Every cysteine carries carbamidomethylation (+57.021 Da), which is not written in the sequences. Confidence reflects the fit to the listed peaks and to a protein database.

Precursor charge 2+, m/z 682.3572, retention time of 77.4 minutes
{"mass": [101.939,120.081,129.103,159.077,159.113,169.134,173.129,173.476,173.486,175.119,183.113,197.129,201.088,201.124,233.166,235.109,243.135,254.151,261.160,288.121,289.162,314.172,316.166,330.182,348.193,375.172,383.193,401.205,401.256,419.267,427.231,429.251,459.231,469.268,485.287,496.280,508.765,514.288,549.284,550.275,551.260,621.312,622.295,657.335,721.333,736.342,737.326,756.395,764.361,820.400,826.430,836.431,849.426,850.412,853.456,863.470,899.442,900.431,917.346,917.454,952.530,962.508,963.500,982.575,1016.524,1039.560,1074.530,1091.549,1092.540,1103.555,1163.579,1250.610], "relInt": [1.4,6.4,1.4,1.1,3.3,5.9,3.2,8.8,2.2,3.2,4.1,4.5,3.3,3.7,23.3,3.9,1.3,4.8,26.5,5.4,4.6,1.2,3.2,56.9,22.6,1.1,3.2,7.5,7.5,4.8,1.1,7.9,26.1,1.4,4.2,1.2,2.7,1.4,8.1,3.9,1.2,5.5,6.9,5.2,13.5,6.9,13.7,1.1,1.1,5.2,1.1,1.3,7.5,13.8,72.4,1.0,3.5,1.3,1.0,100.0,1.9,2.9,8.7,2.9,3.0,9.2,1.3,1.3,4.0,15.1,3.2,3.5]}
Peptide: IFSVPVGDAVM(+15.99)GR
Confidence in the match: 0.99
Also possible: none
Elemental formula: C60H98N16O18S | Calculated mass: 1362.6966 Da | Mass error: +2.4 ppm | Intensity explained: 72% | Observed mass: 1362.700 Da | Stretches of unproven order: I1-F2, G7-D8, A9-G12
Peak identities:
* 175.119 = y1
* 549.284 = y5
* 721.333 = y7
* 820.400 = y8
* 917.454 = y9
* 459.231 = y9^2
* 1016.524 = y10
* 508.765 = y10^2
* 1103.555 = y11
* 261.160 = b2
* 348.193 = b3
* 485.287 = y5-CH4SO
* 657.335 = y7-CH4SO
* 853.456 = y9-CH4SO
* 899.442 = y9-H2O
* 900.431 = y9-NH3
* 427.231 = y9-CH4SO^2
* 952.530 = y10-CH4SO
* 1039.560 = y11-CH4SO
* 330.182 = b3-H2O
* 429.251 = b4-H2O
* 233.166 = a2
* 169.134 = internal-VP-CO
* 197.129 = internal-VP
* 235.109 = internal-FS
* 254.151 = internal-PVG
* 375.172 = internal-AVM(+15.99)G
* 120.081 = imm F

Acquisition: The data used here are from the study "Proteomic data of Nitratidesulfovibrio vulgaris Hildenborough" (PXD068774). Organism(s): Nitratidesulfovibrio vulgaris str. Hildenborough. Sample conditions: strain: Hildenborough DSM 644; material: whole cell pellet; treatment: no sulfamethoxazole; dose: 0 µM; medium: hydrogen, acetate, sulfate; time: day 31, late stationary phase; extract: tryptic digest of crude extract. Protein cleavage by trypsin. Which instrument and fragmentation? Orbitrap Fusion and HCD.